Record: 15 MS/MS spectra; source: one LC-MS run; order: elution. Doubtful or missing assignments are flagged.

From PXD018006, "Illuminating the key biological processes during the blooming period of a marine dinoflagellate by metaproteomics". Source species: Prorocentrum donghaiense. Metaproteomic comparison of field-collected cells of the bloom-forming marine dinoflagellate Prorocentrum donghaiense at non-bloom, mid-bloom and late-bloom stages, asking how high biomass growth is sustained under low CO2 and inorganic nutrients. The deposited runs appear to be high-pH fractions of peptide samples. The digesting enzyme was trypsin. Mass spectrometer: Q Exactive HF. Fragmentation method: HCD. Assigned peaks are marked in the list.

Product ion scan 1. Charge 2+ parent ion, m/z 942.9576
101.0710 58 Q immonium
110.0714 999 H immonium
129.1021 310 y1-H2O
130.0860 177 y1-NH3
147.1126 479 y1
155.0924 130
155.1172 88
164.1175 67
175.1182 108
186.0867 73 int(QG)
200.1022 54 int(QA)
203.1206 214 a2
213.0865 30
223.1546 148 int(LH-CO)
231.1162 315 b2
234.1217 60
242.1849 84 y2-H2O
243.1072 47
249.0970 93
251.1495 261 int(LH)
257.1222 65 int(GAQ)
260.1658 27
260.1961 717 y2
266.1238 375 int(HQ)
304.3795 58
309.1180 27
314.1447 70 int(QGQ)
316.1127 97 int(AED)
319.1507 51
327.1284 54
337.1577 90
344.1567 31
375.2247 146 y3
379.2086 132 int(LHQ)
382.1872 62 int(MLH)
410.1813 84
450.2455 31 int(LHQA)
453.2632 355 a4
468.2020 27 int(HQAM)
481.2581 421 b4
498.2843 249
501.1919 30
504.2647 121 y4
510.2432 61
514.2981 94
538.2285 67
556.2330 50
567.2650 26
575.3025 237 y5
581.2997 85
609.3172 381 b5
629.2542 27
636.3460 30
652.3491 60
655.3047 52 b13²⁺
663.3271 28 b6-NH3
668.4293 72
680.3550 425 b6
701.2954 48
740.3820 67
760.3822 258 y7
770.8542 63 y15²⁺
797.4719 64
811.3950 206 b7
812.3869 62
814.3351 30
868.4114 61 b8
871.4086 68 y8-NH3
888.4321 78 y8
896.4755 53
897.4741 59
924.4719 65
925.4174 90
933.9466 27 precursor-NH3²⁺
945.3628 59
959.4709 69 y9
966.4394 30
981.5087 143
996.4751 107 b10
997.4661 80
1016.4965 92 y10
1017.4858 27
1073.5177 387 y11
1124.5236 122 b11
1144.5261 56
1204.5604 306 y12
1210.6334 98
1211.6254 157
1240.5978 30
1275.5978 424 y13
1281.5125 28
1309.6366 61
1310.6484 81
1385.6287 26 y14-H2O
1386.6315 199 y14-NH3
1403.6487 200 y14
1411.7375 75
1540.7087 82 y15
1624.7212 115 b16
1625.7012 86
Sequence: VMLHQAMGGAQGQAEDIK selected as M+1, 0.99
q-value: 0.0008

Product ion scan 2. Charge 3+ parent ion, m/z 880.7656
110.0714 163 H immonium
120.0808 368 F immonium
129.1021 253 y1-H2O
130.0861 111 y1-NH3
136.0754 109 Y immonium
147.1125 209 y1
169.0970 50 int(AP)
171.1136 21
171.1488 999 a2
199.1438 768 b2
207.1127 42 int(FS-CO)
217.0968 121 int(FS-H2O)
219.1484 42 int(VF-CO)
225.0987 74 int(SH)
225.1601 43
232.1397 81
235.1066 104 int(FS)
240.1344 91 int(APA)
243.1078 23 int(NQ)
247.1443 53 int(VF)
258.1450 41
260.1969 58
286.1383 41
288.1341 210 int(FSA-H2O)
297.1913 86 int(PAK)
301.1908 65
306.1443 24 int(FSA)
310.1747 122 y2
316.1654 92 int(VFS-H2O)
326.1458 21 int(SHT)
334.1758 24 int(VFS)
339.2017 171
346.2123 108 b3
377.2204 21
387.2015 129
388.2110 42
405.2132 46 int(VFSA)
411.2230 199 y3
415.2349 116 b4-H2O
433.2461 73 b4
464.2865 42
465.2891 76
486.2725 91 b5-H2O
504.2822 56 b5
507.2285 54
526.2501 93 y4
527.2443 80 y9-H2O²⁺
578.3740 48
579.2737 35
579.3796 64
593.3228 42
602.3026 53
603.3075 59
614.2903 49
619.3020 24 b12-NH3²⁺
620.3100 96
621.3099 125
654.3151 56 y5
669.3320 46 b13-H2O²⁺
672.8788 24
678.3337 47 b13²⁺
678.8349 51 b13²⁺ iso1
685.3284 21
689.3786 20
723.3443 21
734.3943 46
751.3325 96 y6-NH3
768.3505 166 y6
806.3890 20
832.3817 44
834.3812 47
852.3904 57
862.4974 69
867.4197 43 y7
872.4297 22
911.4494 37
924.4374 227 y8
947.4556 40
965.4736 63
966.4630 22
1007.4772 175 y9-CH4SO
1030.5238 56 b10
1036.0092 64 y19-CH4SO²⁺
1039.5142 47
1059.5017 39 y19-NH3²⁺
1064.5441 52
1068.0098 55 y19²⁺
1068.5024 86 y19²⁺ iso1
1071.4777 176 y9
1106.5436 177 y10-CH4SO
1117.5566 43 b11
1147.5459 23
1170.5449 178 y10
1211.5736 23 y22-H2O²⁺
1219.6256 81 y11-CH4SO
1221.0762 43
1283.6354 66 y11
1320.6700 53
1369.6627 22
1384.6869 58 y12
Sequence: VVFSAPAKDDSHTIVM(ox)GVNQDTYK selected as M+2, 0.99
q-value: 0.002

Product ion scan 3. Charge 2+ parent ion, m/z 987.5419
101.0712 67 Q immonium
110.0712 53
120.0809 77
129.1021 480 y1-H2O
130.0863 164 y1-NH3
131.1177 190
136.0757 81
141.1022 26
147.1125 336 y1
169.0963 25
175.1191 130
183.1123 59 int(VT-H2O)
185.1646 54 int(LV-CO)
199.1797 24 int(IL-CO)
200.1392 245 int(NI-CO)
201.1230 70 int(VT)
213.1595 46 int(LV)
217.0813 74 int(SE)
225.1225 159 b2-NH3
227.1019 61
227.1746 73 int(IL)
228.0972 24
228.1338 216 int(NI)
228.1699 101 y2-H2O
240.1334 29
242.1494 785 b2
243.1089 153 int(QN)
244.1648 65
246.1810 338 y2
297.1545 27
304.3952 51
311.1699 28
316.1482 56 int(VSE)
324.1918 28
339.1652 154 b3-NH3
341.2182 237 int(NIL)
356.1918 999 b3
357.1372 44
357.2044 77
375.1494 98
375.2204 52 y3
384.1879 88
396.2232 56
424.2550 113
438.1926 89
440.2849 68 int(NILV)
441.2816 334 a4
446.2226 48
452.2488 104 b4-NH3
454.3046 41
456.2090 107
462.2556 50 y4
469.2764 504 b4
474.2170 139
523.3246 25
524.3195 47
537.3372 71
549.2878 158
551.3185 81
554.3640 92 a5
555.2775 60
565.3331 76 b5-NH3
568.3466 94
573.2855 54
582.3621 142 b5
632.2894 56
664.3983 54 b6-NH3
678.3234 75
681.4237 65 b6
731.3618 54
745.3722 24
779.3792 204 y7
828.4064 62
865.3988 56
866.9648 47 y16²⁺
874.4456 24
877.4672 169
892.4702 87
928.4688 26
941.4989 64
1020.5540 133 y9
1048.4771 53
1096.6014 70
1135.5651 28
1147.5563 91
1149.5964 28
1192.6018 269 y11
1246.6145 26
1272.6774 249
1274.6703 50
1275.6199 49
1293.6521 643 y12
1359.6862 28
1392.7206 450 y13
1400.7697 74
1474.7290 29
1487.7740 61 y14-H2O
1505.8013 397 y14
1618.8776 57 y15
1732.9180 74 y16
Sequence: LQNILVTGDK(me)VSETSEVK, 0.45 or LQNILVTGDKVSE(me)TSEVK, 0.20 or anything else, 0.35
These differ only in where the modification sits.

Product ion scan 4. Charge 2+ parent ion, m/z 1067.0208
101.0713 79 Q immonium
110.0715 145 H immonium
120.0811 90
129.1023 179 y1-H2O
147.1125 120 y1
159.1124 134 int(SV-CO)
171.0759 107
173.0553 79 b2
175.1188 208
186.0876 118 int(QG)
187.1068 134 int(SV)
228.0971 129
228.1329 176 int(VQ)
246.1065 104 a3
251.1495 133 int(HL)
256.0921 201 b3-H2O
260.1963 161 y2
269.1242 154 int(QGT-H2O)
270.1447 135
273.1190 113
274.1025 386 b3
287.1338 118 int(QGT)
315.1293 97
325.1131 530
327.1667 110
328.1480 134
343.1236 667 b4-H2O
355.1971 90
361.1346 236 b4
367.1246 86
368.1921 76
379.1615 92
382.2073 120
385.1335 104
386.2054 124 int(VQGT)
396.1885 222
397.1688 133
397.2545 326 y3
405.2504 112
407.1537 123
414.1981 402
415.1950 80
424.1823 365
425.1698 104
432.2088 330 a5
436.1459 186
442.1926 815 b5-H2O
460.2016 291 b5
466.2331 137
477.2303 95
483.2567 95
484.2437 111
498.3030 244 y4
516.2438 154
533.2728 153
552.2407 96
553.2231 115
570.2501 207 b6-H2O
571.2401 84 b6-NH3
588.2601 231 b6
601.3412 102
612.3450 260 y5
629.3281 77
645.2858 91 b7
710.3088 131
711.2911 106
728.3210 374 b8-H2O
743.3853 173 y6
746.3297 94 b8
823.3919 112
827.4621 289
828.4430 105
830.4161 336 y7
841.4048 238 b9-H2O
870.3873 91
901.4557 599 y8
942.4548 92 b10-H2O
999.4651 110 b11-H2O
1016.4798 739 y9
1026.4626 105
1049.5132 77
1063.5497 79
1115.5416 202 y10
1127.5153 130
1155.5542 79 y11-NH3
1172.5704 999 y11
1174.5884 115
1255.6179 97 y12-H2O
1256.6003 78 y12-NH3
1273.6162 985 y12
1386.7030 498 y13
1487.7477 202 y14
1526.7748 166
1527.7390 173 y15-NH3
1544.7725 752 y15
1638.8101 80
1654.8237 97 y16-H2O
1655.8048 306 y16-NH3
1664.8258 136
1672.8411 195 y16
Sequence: N(deam)GTSVQGTLTGVDASMNTHLK selected as M+1, 0.90

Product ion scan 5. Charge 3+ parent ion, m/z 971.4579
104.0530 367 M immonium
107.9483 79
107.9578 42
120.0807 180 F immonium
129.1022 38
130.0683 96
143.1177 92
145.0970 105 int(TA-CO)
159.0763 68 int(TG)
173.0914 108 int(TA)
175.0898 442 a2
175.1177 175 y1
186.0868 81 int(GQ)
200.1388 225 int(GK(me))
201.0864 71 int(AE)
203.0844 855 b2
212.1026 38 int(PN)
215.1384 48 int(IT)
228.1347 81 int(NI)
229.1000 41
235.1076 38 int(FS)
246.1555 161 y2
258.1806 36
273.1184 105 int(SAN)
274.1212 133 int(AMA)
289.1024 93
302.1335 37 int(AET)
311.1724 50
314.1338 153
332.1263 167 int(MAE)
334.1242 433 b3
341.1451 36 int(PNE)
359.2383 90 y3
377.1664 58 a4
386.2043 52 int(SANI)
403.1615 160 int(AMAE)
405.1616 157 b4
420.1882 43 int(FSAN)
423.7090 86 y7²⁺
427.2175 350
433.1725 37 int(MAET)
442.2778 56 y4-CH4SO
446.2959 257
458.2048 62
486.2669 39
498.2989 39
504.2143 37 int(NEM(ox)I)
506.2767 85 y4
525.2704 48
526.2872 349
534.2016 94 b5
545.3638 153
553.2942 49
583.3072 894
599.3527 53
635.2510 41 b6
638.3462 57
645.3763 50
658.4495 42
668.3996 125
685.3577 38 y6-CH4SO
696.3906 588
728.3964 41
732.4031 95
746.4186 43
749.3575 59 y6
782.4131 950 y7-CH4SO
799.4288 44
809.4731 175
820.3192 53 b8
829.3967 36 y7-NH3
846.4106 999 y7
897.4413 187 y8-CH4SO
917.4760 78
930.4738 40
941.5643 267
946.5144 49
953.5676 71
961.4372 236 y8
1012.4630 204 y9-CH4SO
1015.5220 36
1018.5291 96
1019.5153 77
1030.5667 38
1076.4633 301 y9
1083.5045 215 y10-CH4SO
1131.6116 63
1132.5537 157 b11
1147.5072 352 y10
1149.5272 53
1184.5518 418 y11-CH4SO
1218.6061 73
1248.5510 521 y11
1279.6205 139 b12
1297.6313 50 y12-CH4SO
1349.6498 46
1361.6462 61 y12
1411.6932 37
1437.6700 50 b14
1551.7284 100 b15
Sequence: MAMAETGQGK(me)LFSANITADDPNEM(ox)IAR, 0.85 or anything else, 0.15
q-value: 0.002

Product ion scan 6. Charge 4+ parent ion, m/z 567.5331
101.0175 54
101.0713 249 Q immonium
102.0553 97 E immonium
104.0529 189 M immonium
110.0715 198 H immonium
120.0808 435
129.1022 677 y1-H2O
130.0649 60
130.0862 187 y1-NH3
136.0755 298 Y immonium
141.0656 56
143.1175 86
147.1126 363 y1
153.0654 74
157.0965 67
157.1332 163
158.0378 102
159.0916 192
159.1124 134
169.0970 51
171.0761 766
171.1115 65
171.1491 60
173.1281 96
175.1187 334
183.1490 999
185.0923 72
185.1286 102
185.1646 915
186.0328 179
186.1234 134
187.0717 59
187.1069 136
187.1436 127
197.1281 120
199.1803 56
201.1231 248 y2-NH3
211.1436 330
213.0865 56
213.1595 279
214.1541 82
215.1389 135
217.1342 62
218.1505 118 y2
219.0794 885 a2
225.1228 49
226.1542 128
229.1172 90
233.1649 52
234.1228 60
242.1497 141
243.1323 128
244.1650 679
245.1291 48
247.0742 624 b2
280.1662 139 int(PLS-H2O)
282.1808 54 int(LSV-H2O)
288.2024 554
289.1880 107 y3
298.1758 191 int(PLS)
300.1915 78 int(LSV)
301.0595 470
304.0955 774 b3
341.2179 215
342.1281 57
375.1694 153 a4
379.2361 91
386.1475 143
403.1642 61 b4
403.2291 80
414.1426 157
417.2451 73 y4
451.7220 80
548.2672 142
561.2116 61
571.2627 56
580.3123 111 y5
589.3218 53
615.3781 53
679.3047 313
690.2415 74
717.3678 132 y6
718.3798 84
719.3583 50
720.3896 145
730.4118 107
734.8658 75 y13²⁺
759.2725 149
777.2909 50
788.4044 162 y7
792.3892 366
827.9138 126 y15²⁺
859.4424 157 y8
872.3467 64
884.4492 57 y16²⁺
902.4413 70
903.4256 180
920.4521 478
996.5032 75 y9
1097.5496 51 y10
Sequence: DMGVPLSVLEQ(deam)THAAHYQAAK, 0.90
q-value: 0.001

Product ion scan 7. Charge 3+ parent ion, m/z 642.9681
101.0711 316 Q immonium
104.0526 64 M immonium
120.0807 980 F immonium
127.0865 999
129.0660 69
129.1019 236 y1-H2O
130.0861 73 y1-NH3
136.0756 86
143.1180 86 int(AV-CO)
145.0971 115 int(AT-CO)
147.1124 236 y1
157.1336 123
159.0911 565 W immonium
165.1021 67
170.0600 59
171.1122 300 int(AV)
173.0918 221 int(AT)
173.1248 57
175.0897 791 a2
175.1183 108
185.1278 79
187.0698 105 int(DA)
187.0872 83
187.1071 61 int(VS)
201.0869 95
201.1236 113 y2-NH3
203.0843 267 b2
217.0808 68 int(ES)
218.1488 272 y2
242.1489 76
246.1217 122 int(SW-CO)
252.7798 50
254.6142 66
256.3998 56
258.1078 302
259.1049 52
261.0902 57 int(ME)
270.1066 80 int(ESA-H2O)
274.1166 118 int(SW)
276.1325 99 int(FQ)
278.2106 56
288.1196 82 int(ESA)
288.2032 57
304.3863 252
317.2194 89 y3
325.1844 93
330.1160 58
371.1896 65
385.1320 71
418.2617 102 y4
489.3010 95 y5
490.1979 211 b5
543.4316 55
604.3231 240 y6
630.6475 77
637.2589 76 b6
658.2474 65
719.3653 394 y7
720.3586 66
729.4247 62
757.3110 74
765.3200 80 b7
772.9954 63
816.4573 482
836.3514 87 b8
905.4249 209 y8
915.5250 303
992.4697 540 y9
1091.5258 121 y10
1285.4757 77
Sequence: AMESAFQAVSWDDATVAK, 0.75 or anything else, 0.25

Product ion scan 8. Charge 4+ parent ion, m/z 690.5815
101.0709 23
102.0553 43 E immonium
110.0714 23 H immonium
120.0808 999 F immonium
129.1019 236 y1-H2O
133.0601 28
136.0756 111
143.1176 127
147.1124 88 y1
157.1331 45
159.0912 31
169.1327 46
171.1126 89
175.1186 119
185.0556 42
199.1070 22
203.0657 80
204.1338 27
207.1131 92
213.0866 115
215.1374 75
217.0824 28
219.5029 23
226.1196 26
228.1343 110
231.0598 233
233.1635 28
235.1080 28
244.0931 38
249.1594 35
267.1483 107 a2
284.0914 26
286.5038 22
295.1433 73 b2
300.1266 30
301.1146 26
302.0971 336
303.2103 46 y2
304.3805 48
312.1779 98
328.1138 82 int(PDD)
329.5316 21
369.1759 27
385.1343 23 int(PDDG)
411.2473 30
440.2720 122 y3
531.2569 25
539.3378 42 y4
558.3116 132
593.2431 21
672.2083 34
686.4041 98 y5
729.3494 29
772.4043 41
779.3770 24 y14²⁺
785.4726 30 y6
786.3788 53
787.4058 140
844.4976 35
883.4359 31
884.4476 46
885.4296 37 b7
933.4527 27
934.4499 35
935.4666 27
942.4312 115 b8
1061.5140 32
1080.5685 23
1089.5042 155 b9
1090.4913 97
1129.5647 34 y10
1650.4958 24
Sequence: FFED(me)KGFGFITPDDGGDDVFVHRK, 0.35 or FFE(me)DKGFGFITPDDGGDDVFVHRK, 0.25 or FFEDK(me)GFGFITPDDGGDDVFVHRK, 0.20 or anything else, 0.20
These differ only in where the modification sits.

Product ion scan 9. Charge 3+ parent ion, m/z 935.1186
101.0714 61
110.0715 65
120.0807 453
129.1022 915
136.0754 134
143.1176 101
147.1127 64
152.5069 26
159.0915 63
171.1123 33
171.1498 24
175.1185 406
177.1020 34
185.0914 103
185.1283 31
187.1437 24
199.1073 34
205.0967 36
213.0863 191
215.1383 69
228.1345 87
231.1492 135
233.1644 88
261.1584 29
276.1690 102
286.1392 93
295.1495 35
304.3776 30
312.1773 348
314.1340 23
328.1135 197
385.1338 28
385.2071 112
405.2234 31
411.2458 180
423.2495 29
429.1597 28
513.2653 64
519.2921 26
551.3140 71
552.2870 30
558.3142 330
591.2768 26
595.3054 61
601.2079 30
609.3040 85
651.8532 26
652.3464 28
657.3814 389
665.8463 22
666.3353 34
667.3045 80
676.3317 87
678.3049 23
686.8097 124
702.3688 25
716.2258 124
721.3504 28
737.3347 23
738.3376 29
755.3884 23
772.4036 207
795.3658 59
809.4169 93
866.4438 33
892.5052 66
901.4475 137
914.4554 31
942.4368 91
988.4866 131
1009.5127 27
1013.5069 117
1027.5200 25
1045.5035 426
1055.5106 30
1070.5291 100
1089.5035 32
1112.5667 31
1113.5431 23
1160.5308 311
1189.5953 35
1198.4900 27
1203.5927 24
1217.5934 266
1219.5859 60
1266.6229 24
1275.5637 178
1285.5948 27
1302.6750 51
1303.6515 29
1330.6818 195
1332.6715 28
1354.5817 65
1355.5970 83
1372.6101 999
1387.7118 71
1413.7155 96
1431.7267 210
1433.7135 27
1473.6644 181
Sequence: unknown

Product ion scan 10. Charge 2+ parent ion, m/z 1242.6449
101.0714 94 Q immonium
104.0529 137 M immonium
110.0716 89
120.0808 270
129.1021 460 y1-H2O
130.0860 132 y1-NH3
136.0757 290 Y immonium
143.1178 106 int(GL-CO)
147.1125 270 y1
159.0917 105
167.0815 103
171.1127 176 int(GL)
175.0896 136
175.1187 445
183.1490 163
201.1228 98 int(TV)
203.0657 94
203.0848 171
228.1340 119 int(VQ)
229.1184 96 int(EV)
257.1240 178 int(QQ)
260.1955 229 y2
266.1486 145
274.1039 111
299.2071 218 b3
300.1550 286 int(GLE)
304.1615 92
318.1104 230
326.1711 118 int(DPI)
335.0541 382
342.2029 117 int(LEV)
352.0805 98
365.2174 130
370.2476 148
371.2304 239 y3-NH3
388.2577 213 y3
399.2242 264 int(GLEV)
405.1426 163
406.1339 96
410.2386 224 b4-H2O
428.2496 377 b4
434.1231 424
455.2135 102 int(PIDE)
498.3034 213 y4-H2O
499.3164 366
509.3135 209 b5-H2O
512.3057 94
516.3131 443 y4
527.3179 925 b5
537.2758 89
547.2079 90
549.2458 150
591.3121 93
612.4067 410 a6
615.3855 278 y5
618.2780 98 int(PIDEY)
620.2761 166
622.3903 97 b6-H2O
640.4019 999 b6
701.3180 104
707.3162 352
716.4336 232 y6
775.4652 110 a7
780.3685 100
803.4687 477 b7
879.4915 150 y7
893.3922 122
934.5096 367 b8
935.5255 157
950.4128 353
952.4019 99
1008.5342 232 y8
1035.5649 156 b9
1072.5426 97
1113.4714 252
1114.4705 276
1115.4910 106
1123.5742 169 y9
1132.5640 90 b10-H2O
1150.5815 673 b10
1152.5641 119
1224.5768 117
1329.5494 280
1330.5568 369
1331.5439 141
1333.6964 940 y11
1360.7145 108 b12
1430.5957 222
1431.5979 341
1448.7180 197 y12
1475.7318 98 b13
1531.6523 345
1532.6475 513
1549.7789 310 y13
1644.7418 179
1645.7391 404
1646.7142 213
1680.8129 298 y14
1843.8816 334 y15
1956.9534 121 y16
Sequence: KGLEVLYMTDPIDEYTVQQLK selected as M+1, 0.99
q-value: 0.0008

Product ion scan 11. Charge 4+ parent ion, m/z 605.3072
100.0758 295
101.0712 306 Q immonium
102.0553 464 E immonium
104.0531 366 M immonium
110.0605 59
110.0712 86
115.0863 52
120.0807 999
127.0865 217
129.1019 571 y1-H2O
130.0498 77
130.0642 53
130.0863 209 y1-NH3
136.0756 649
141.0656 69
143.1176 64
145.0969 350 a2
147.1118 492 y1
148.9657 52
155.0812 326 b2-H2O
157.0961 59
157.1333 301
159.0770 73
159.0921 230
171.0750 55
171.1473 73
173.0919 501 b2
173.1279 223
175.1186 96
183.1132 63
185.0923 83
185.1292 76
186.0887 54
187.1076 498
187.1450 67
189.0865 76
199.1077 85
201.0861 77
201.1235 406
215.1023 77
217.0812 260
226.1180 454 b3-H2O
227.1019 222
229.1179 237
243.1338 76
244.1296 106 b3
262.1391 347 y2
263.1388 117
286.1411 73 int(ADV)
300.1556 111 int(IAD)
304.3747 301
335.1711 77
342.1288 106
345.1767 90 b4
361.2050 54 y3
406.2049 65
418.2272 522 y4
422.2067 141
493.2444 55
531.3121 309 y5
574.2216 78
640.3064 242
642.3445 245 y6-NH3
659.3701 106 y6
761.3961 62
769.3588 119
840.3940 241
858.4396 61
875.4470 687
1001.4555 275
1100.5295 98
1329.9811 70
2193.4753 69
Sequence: ATATPETMEKIADVVAEQLGVDK selected as M+2, 0.80 or ATATPETMEKIADVVAEQ(deam)LGVDK selected as M+1, 0.10
The extra dalton could be deamidation or an isotope peak.

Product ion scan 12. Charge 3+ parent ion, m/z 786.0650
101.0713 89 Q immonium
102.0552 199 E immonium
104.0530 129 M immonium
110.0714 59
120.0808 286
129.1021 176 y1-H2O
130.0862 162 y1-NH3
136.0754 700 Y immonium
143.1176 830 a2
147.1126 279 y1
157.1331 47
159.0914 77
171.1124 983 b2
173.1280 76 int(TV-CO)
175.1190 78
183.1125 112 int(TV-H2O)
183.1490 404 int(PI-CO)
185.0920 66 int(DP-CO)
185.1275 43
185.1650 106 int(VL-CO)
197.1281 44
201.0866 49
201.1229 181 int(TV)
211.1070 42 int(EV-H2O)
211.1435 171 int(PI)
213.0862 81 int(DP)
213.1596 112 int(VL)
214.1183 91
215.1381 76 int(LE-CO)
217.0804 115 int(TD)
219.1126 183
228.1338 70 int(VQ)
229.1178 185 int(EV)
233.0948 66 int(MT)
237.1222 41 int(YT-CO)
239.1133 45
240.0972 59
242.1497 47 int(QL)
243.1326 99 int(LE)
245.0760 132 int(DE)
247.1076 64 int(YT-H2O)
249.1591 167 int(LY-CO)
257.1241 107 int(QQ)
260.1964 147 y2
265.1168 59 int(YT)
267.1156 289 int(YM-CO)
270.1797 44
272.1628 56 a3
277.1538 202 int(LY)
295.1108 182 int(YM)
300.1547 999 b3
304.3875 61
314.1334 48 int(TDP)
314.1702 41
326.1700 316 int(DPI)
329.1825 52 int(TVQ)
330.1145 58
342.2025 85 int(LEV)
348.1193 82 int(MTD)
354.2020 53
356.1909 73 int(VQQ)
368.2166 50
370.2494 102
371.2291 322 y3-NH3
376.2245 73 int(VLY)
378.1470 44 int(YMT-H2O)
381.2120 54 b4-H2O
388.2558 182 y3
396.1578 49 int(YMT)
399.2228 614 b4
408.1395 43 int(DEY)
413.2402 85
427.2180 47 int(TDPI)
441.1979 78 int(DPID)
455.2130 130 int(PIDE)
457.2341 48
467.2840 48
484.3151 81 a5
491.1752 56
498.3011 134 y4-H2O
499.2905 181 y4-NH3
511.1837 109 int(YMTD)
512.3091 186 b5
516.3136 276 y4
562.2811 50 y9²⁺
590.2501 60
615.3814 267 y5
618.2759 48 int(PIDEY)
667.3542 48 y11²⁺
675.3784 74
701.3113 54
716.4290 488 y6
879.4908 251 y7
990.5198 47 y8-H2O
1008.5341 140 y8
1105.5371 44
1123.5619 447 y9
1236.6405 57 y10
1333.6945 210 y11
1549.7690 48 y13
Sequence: GLEVLYMTDPIDEYTVQQLK selected as M+1, 0.99
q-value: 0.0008

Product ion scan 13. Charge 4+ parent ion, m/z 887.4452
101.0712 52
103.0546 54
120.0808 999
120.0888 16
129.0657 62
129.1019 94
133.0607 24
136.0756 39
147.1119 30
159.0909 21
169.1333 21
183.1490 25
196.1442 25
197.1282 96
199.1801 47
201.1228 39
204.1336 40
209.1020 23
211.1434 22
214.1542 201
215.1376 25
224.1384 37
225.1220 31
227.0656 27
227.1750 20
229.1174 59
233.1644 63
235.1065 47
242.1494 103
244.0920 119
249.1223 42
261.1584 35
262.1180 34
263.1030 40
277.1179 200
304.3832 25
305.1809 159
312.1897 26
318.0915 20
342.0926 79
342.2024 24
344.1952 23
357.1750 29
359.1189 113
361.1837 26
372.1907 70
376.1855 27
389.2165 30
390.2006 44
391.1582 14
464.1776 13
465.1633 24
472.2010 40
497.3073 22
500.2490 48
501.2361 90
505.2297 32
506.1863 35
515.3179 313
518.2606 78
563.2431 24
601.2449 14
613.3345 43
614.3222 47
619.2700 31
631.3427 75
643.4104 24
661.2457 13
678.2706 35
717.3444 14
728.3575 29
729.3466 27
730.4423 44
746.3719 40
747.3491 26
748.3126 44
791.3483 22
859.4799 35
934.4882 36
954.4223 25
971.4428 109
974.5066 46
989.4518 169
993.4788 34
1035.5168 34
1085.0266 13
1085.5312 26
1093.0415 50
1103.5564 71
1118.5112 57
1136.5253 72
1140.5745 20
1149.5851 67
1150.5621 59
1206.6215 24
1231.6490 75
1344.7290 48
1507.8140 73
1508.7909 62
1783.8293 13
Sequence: no reliable match

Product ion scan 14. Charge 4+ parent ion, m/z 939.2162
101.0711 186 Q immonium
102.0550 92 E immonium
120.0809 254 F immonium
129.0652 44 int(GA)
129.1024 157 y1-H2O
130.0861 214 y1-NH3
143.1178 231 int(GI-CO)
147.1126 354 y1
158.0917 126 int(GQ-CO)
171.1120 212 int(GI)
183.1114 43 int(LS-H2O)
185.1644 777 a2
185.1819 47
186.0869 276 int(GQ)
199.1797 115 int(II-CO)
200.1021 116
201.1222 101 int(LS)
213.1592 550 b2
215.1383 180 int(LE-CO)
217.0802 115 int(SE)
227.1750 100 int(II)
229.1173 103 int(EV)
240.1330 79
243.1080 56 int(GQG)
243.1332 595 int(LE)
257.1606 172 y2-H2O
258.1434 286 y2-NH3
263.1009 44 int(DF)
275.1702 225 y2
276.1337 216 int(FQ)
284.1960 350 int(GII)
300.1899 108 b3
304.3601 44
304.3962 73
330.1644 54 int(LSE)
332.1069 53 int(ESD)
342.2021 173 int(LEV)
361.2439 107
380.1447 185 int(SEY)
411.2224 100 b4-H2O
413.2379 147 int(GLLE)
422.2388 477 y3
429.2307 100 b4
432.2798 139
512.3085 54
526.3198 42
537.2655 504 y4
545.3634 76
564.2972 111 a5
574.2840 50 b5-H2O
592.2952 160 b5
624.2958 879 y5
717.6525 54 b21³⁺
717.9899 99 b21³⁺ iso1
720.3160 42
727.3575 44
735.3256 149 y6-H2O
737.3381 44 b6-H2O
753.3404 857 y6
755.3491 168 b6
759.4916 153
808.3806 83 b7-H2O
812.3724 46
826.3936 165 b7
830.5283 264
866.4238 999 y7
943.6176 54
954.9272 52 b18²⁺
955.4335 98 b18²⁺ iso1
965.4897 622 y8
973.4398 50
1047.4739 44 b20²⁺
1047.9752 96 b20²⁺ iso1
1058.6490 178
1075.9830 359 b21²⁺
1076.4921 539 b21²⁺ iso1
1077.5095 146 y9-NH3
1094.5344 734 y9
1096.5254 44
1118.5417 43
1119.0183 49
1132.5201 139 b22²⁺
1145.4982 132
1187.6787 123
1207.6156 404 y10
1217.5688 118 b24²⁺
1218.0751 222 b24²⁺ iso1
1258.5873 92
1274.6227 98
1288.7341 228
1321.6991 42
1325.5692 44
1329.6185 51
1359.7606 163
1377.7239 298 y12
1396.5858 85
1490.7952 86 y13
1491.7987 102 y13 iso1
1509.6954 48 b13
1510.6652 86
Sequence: VLSEYYASDKEHSAAEGAGQGIIGLLEVIESDFQK, 0.75 or anything else, 0.25

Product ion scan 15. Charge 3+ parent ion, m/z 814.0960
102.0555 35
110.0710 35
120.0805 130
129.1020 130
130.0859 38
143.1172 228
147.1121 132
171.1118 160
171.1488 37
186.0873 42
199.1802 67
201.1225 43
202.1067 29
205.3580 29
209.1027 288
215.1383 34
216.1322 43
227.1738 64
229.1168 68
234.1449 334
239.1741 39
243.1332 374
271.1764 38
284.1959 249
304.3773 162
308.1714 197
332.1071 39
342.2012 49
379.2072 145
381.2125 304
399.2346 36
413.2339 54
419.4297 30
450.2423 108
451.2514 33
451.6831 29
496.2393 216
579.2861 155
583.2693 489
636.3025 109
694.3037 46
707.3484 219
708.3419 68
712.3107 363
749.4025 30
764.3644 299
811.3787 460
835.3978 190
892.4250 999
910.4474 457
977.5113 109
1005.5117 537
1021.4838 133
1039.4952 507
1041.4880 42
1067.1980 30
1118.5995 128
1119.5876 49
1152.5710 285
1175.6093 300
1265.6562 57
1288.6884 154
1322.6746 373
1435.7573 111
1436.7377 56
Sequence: unknown